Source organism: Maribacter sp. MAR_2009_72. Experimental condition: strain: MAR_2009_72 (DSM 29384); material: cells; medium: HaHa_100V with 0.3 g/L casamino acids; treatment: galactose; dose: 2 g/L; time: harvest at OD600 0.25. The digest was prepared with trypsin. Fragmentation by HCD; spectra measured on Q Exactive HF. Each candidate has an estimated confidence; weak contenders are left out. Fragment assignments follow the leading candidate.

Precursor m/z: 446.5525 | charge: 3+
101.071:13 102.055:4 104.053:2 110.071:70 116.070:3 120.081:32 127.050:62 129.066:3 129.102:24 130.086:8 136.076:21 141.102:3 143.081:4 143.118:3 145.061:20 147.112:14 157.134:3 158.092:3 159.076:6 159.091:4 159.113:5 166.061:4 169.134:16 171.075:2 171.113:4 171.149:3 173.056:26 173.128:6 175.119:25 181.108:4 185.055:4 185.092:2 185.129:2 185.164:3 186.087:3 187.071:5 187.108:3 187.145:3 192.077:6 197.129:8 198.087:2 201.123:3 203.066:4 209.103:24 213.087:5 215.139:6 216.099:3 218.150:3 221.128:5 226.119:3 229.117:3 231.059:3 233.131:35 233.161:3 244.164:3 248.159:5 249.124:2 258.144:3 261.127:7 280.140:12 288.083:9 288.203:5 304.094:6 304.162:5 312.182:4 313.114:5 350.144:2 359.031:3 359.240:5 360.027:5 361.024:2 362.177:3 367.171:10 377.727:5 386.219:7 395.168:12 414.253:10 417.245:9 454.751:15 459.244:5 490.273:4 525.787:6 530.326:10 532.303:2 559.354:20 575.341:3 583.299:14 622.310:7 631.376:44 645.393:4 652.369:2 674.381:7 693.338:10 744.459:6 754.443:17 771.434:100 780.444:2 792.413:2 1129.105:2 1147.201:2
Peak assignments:
175.12 y1 +R
288.20 y2 +I
359.24 y3 +A
559.35 y5 +LS
674.38 y6 +D
771.43 y7 +P
386.22 y7^2
454.75 y8^2 +H
490.27 y9^2 +A
525.79 y10^2 +A
583.30 y11^2 +D
173.06 b2 +GD
288.08 b3 +D
158.09 y1-NH3
145.06 a2
280.14 int. AAH
350.14 int. HPD
395.17 int. DAAH
110.07 immonium H
First choice: GDDAAHPDLSAIR [0.99]
Chemical formula: C55H88N18O21; Calculated mass: 1336.6371 Da; Precursor mass error: -1.1 ppm; Explained intensity: 38%; Cleavages seen: 10 of 12; Residues the ladder does not order: G1-D2, L9-S10